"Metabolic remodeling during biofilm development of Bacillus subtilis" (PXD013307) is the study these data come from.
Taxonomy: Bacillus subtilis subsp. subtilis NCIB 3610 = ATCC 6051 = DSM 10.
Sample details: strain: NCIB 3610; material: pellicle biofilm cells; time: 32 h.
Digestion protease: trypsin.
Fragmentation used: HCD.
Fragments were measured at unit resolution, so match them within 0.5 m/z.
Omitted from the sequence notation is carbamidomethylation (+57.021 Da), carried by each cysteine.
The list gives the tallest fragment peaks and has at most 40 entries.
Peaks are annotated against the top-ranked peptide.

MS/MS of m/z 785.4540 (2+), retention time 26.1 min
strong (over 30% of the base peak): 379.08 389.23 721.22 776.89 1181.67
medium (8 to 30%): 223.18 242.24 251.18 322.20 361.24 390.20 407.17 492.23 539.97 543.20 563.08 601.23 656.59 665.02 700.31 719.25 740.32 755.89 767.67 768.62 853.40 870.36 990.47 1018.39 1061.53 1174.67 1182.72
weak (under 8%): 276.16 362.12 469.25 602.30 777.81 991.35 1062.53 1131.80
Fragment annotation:
b2	242.24
y2	276.16
b3-H2O	361.24
b3	379.08
y3	389.23
y3 iso1	390.20
b7++	407.17
b4	492.23
y9++	539.97
b5	563.08
y5	601.23
y5 iso1	602.30
y11++	665.02
b6	700.31
y6-NH3	740.32
y7-NH3	853.40
y7	870.36
y8-NH3	990.47
y8-NH3 iso1	991.35
y9-NH3	1061.53
y9-NH3 iso1	1062.53
y10-NH3	1174.67
b10	1181.67
b10 iso1	1182.72
Best candidate: LQHLAHLRPDLTR - 99%
Mods: none | Chemical formula: C69H116N24O18 | Calculated monoisotopic mass: 1568.8899 Da | Error: +2.2 ppm | Explained intensity: 62% | Bonds covered: 9 of 12 | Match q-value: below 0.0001 | Source protein: Septum site-determining protein MinC (minC, Q01463) | Organism: Bacillus subtilis | Residues whose order the peaks leave open: L1-Q2, P9-D10, T12-R13